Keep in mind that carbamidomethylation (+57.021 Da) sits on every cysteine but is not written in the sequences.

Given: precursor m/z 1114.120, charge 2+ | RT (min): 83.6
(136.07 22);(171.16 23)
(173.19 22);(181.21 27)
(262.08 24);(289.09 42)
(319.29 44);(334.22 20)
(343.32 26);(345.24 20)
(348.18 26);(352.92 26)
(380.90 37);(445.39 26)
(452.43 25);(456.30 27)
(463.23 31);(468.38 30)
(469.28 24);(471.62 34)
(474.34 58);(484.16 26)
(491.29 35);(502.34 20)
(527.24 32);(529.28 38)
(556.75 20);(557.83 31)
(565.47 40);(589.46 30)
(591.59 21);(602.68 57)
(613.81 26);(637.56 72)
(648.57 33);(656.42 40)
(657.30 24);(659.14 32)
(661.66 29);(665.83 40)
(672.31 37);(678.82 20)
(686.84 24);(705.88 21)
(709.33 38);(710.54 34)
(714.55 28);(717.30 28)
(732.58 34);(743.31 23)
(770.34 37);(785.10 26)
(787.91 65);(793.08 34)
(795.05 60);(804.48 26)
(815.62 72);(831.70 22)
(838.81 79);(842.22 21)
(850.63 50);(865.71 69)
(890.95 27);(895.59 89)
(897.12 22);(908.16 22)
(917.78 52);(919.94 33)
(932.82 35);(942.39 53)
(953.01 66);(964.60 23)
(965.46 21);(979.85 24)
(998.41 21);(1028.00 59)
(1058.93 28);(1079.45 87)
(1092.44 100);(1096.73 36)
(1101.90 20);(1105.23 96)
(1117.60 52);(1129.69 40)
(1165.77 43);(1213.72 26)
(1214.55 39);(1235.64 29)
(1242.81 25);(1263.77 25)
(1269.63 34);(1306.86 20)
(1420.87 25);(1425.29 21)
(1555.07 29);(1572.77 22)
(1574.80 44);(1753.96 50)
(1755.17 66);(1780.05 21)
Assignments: y3 = 345.24, y4 = 474.34, y5 = 589.46, y7 = 831.70, y10 = 1129.69, y10(2+) = 565.47, b4 = 343.32, b7 = 656.42, b17 = 1753.96, y4-18 = 456.30, prec-18(2+) = 1105.23
Ranked matches:
  ALSAVTLLTLDRAAIEDEAVR (0.90)
Mods: none
Molecular formula: C96H167N27O33
Monoisotopic mass: 2226.2220 Da
Explained intensity: 12%
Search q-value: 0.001
Order taken from the database: A1-A4, V5-L7, L8-D11, R12-A14, I15-E16, A19-R21

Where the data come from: Sample species: Methylorubrum extorquens PA1. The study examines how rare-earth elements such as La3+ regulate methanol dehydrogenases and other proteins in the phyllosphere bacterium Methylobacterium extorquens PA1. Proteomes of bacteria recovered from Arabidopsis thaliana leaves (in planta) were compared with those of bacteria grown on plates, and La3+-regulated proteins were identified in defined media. Enzymatic digestion was performed using trypsin. Tandem mass spectra were obtained on Orbitrap Fusion by means of HCD fragmentation. Fragment masses are of low resolution, good to about 0.5 m/z.